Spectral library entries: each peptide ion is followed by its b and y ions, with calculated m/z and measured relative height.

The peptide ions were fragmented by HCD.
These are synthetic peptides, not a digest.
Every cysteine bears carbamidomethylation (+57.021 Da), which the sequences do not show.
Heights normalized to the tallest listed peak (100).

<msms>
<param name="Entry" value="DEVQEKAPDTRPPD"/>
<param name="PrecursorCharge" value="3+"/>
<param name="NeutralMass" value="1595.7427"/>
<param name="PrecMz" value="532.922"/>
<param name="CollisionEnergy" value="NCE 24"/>
<peak_mz>676.844 627.310 245.077 399.193 563.280 797.379 344.145 800.378 585.299 498.759 700.326 868.416 400.693 434.712 365.174 601.246 729.341 328.150 472.204 635.307 484.251 732.360 741.365 996.511 293.153 449.219 506.733 1125.553 231.098</peak_mz>
<intensity>100 78 78 56 30 25 15 15 13 9 8 5 5 5 5 4 4 4 3 2 2 1 1 1 1 1 1 1 1</intensity>
<assignment>"y12²⁺" "y11²⁺" "b2" "y7²⁺" "y10²⁺" "y7" "b3" "b7" "y5" "y9²⁺" "y6" "y8" "b7²⁺" "y8²⁺" "b6²⁺" "b5" "b6" "y3" "b4" "b11²⁺" "y4" "b13²⁺" "y13²⁺" "y9" "y5²⁺" "b8²⁺" "b9²⁺" "y10" "y2"</assignment>
</msms>

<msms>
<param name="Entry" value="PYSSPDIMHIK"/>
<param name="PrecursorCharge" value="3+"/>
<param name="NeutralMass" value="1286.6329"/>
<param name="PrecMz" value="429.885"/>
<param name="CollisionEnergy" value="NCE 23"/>
<peak_mz>427.234 528.296 647.267 321.194 435.187 595.797 514.266 641.380 397.256 470.750 261.123 147.113 853.460 756.407 260.197 514.729 264.652 760.351 348.155 571.271 940.492 891.392 199.132 1027.524</peak_mz>
<intensity>100 88 82 53 48 39 39 34 33 23 23 19 18 18 16 14 10 9 8 7 6 3 3 3</intensity>
<assignment>"y7²⁺" "y4" "b6" "y5²⁺" "b4" "y10²⁺" "y9²⁺" "y5" "y3" "y8²⁺" "b2" "y1" "y7" "y6" "y2" "b9²⁺" "y4²⁺" "b7" "b3" "b10²⁺" "y8" "b8" "y3²⁺" "y9"</assignment>
</msms>

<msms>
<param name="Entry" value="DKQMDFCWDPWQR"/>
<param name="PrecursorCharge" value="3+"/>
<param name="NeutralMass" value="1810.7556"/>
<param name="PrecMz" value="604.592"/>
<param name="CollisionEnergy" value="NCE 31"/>
<peak_mz>586.310 293.658 701.337 887.416 175.119 765.324 618.255 489.257 503.228 303.178 372.188 1047.447 351.172 383.165 1226.460</peak_mz>
<intensity>100 21 18 16 13 10 9 9 7 5 4 3 2 2 2</intensity>
<assignment>"y4" "y4²⁺" "y5" "y6" "y1" "b6" "b5" "y3" "b4" "y2" "b3" "y7" "y5²⁺" "b6²⁺" "b9"</assignment>
</msms>

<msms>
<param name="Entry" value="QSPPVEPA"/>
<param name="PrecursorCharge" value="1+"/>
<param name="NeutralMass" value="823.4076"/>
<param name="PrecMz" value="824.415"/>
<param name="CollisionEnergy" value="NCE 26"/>
<peak_mz>609.324 638.314 509.272 187.108 512.271 313.151 316.150</peak_mz>
<intensity>100 26 3 3 3 2 1</intensity>
<assignment>"y6" "b6" "b5" "y2" "y5" "b3" "y3"</assignment>
</msms>

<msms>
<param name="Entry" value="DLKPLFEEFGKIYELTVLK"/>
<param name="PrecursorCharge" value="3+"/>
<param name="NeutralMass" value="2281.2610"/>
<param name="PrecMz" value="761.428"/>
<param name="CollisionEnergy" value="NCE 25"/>
<peak_mz>963.535 260.197 147.113 865.503 978.587 655.890 357.213 709.390 229.118 720.411 972.504 582.355 1027.582 460.313 573.397 784.932 858.466 714.419 843.461 553.845 359.265 1163.703 702.440 915.008 962.509</peak_mz>
<intensity>100 20 18 18 13 12 12 11 8 7 6 6 6 6 6 5 5 4 4 4 4 3 3 3 3</intensity>
<assignment>"y16²⁺" "y2" "y1" "y7" "y8" "y11²⁺" "b3" "b12²⁺" "b2" "y12²⁺" "b8" "y10²⁺" "y17²⁺" "y4" "y5" "y13²⁺" "y14²⁺" "b6" "b7" "y9²⁺" "y3" "y10" "y6" "y15²⁺" "b16²⁺"</assignment>
</msms>

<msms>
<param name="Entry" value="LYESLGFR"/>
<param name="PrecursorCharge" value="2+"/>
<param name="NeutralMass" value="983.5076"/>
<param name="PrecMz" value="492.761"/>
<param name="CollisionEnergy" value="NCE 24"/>
<peak_mz>708.367 277.155 579.325 871.431 379.209 492.293 406.197 436.219 175.119 322.187 493.229 606.313 246.650 354.687 663.335 810.403 290.166</peak_mz>
<intensity>100 43 36 21 19 11 7 6 2 2 2 1 1 1 1 1 1</intensity>
<assignment>"y6" "b2" "y5" "y7" "y3" "y4" "b3" "y7²⁺" "y1" "y2" "b4" "b5" "y4²⁺" "y6²⁺" "b6" "b7" "y5²⁺"</assignment>
</msms>

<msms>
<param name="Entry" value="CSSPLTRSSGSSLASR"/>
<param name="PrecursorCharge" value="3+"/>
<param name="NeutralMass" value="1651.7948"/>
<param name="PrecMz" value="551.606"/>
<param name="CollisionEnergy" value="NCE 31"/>
<peak_mz>659.857 703.373 746.889 262.151 335.102 554.789 175.119 248.070 333.188</peak_mz>
<intensity>100 77 36 15 13 12 12 11 5</intensity>
<assignment>"y13²⁺" "y14²⁺" "y15²⁺" "y2" "b3" "y11²⁺" "y1" "b2" "y3"</assignment>
</msms>

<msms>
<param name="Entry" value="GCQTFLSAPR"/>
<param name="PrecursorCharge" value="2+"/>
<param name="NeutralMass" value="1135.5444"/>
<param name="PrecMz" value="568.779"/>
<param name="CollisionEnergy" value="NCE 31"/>
<peak_mz>791.441 430.241 543.325 919.500 690.393 175.119 218.059 272.166 272.172 343.209 447.166 346.118</peak_mz>
<intensity>100 92 81 78 69 39 37 36 36 30 9 7</intensity>
<assignment>"y7" "y4" "y5" "y8" "y6" "y1" "b2" "y5²⁺" "y2" "y3" "b4" "b3"</assignment>
</msms>

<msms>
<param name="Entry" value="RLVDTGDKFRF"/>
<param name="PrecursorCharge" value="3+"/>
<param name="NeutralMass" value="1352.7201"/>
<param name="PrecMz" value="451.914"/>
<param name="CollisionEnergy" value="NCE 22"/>
<peak_mz>435.727 484.288 469.256 757.384 299.179 385.203 597.351 356.692 585.336 712.378 769.399 642.357 369.261 599.317 542.775 166.086</peak_mz>
<intensity>100 54 6 4 4 2 2 2 2 2 1 1 1 1 1 1</intensity>
<assignment>"y7²⁺" "b4" "y3" "b7" "y4²⁺" "y6²⁺" "y4" "y5²⁺" "b5" "y5" "y6" "b6" "b3" "y10²⁺" "y9²⁺" "y1"</assignment>
</msms>

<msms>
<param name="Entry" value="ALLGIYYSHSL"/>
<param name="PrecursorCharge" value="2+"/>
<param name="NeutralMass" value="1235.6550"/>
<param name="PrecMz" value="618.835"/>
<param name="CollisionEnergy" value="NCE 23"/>
<peak_mz>769.352 939.457 185.128 526.774 1052.541 355.234 606.288 298.213 468.318 882.436 443.225 356.193 631.381 441.721 583.316 219.134 553.287 794.445 1018.536 509.771 132.102 881.477 385.179 470.232 1165.625</peak_mz>
<intensity>100 88 70 58 46 45 30 26 26 20 15 8 7 6 5 3 2 2 1 1 1 1 1 1 1</intensity>
<assignment>"y6" "y8" "b2" "y9²⁺" "y9" "b4" "y5" "b3" "b5" "y7" "y4" "y3" "b6" "y7²⁺" "y10²⁺" "y2" "b10²⁺" "b7" "b9" "b9²⁺" "y1" "b8" "y6²⁺" "y8²⁺" "y10"</assignment>
</msms>

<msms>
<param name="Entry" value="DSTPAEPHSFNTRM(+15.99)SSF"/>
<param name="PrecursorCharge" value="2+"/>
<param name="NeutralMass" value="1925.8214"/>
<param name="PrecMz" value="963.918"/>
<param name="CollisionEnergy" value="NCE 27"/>
<peak_mz>812.365 663.798 1326.590 906.404 1092.478 601.246 862.888 881.378 858.377 835.358 728.320 1005.446 794.346 615.272 472.204 837.862 744.334 922.390 643.287 1229.537 720.829</peak_mz>
<intensity>100 52 39 25 17 15 13 9 9 9 8 8 7 6 6 5 4 3 3 3 3</intensity>
<assignment>"y14²⁺" "y11²⁺" "y11" "y16²⁺" "y9" "b6" "y15²⁺" "b16²⁺" "y7" "b8" "y12²⁺" "y8" "b14²⁺" "y10²⁺" "b5" "b15²⁺" "y6" "b9" "y5" "y10" "b13²⁺"</assignment>
</msms>

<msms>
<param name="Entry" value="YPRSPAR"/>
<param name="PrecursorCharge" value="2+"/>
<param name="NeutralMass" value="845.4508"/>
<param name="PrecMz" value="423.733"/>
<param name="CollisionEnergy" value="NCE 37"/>
<peak_mz>175.119 430.241 342.201 343.209 672.346 504.257 293.675</peak_mz>
<intensity>100 58 38 23 23 7 5</intensity>
<assignment>"y1" "y4" "y6²⁺" "y3" "b6" "b4" "y5²⁺"</assignment>
</msms>

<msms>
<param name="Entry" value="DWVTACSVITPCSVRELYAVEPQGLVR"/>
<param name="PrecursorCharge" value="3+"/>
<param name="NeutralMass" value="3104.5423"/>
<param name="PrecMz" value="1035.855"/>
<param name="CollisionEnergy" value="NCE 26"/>
<peak_mz>302.114 1094.083 1037.541 987.017 1267.149 1353.191 1187.133 669.404 1302.667 401.182 1143.617 502.230 573.267 798.447 1131.616 968.552 733.297 175.119 897.515 919.398 820.329 1402.725 765.425 1032.482 1133.530 814.960 858.476 938.491 1373.742 1105.024</peak_mz>
<intensity>100 74 70 68 51 48 39 28 28 28 24 17 13 11 9 9 8 7 6 6 5 5 5 4 4 3 2 2 1 1</intensity>
<assignment>"b2" "y19²⁺" "y18²⁺" "y17²⁺" "y22²⁺" "y24²⁺" "y21²⁺" "y6" "y23²⁺" "b3" "y20²⁺" "b4" "b5" "y7" "y10" "y9" "b6" "y1" "y8" "b8" "b7" "y25²⁺" "y13²⁺" "b9" "b10" "y14²⁺" "y15²⁺" "y16²⁺" "y12" "b19²⁺"</assignment>
</msms>

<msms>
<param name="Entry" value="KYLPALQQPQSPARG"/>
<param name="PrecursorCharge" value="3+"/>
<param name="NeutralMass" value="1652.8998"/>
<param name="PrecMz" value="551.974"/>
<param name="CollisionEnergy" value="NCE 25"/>
<peak_mz>712.374 356.690 686.424 573.340 405.250 487.262 625.336 942.541 814.482 400.230 407.745 840.432 343.715 471.774 615.321 420.720 200.619 484.749 292.166 244.135 627.846 681.878 502.302 968.491 520.300 303.178</peak_mz>
<intensity>100 65 30 28 28 24 22 20 19 14 12 11 9 9 7 3 2 2 2 2 2 2 2 2 2 1</intensity>
<assignment>"y7" "y7²⁺" "b6" "b5" "b3" "y5" "y12²⁺" "b8" "b7" "y4" "b7²⁺" "y8" "b6²⁺" "b8²⁺" "y6" "y8²⁺" "y4²⁺" "y9²⁺" "b2" "y5²⁺" "b11²⁺" "y13²⁺" "b4" "y9" "b9²⁺" "y3"</assignment>
</msms>